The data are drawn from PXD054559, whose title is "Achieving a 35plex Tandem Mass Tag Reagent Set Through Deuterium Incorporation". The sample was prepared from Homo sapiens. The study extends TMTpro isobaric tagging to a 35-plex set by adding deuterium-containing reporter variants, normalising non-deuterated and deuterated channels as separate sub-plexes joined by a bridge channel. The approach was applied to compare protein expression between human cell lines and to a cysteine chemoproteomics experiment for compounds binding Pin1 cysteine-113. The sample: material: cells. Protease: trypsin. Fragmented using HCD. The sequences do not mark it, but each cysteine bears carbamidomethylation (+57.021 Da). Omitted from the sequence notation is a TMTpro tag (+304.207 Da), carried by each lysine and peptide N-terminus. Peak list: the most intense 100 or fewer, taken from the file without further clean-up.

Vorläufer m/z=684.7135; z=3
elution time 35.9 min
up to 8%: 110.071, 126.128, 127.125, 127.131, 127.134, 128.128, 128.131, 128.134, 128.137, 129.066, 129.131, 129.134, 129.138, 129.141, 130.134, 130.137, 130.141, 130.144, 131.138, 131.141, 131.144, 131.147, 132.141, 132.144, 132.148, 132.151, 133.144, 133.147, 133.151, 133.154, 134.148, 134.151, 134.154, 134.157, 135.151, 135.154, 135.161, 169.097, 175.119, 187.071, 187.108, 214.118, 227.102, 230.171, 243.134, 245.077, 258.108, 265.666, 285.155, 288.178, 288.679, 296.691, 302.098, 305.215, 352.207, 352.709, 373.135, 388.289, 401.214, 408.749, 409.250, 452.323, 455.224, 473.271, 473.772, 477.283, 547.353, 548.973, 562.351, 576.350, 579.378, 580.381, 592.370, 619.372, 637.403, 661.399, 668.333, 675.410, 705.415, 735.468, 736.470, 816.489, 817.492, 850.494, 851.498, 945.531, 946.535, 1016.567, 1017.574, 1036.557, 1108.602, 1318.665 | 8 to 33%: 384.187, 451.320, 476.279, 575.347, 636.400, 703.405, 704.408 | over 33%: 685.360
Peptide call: GNVQLEAGEDVGQK 99%
Mods: only the fixed ones; Precursor mass error: +2.1 ppm; Share of listed intensity explained: 61%; Backbone bonds with an ion: 11 of 13; Species: Homo sapiens
Fragment matches: y1 451.320; y2 579.378; y3 636.400; y4 735.468; y5 850.494; y7 1036.557; b2 476.279; b3 575.347; b4 703.405; b5 816.489; b6 945.531; b7 1016.567; y2-NH3 562.351; y3-NH3 619.372; a3 547.353; a4 675.410; AG internal 129.066; GE internal 187.071; NV internal 214.118; LE internal 243.134; ED internal 245.077; EAG internal 258.108; VGQ internal 285.155; GED internal 302.098; AGED internal 373.135; tag ion 305.215; tag reporter 126.128; tag reporter 127.125; tag reporter 127.131; tag reporter 127.134; tag reporter 128.128; tag reporter 128.131; tag reporter 128.134; tag reporter 128.137; tag reporter 129.131; tag reporter 129.134; tag reporter 129.138; tag reporter 129.141; tag reporter 130.134; tag reporter 130.137; tag reporter 130.141; tag reporter 130.144; tag reporter 131.138; tag reporter 131.141; tag reporter 131.144; tag reporter 131.147; tag reporter 132.141; tag reporter 132.144; tag reporter 132.148; tag reporter 132.151; tag reporter 133.144; tag reporter 133.147; tag reporter 133.151; tag reporter 133.154; tag reporter 134.148; tag reporter 134.151; tag reporter 134.154; tag reporter 134.157; tag reporter 135.151; tag reporter 135.154; tag reporter 135.161; y1 M+1 452.323; b2 M+1 477.283; b3 M+1 576.350; y2 M+1 580.381; y3 M+1 637.403; b4 M+1 704.408; b4 M+2 705.415; y4 M+1 736.470; b5 M+1 817.492; y5 M+1 851.498; b6 M+1 946.535; b7 M+1 1017.574